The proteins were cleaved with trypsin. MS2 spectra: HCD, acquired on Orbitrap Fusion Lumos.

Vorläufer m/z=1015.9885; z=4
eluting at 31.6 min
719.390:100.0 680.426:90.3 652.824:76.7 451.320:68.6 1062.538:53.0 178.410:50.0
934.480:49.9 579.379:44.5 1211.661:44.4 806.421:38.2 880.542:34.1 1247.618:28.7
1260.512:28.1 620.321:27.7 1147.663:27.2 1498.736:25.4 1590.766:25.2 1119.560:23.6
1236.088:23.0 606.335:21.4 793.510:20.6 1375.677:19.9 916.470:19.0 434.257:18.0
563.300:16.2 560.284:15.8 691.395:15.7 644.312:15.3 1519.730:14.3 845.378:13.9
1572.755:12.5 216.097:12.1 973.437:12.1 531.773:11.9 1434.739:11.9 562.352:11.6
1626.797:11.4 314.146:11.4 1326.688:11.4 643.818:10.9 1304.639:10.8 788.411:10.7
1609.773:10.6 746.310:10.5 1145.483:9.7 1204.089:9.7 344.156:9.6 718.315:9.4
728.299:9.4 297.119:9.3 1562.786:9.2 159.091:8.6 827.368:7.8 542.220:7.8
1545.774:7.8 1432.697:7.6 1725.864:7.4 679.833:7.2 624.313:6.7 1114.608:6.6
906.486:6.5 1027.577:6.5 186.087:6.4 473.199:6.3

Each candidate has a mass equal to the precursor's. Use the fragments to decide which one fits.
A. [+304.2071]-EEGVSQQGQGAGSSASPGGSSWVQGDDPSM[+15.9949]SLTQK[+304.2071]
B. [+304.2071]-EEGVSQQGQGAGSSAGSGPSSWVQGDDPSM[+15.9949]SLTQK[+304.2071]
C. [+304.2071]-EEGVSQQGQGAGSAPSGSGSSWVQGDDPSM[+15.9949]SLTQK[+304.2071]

Answer: C
Matched b and y fragment ions: 26 for A, 26 for B and 28 for C.

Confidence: almost certain, 99%
Peak assignments:
159.091 W immonium
186.087 internal QG
216.097 internal SQ
314.146 internal QQG
344.156 internal SQQ
434.257 b1+
451.320 y1+
473.199 internal PSGSGS
562.352 y2-NH3+
563.300 b2+
579.379 y2+
606.335 y8++
620.321 b3+
680.426 y3+
691.395 a4+
719.390 b4+
788.411 b5-H2O+
793.510 y4+
806.421 b5+
880.542 y5+
906.486 a6+
916.470 b6-H2O+
934.480 b6+
1027.577 y6+
1062.538 b7+
1114.608 y7+
1119.560 b8+
1147.663 y8-CH4SO+
1204.089 y21-CH4SO++
1211.661 y8+
1236.088 y21++
1247.618 b9+
1304.639 b10+
1326.688 y9+
1375.677 b11+
1432.697 b12+
1434.739 y11-CH4SO+
1498.736 y11+
1519.730 b13+
1572.755 b14-H2O+
1590.766 b14+
1609.773 y12-NH3+
1626.797 y12+
1725.864 y13+